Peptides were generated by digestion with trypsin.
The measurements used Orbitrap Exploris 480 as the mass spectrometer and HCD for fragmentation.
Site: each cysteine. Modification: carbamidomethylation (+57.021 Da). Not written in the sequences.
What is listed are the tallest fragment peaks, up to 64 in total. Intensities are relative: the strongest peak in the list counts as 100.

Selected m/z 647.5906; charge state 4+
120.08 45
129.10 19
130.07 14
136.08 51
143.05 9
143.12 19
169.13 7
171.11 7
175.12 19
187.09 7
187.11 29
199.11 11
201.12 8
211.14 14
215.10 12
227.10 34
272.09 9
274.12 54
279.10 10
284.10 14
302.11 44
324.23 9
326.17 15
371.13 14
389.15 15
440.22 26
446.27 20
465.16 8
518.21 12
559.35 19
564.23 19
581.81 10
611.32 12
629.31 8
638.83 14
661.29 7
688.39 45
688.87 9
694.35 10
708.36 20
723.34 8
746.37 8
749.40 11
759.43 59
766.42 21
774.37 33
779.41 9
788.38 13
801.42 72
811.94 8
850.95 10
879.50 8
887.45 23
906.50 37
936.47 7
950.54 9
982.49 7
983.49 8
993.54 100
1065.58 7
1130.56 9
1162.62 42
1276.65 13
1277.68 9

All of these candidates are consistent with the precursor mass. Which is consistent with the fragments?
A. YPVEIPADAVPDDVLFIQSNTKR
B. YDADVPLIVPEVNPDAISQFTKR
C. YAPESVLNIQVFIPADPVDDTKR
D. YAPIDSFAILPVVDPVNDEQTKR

Option B.

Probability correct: 0.99
Explained peaks:
801.42: y14++
136.08: immonium Y
120.08: immonium F
1162.62: y10+
774.37: b7+
440.22: int PEVN
887.45: b8+
766.42: y6+
175.12: y1+
564.23: b5+
326.17: int VPE
638.83: y11++
1276.65: y11+
749.40: y6-NH3+
581.81: y10++
850.95: y15++
279.10: b2+
950.54: y8+
324.23: int PLI
746.37: a7+
879.50: y7+
465.16: b4+
661.29: b6+
Looks chimeric with: DWSFAEISALR, 2+, precursor 647.82. Ions: b2+ 302.11, b3+ 389.15, y4+ 446.27, y5+ 559.35, y6+ 688.39, y7+ 759.43, y8+ 906.50, y9+ 993.54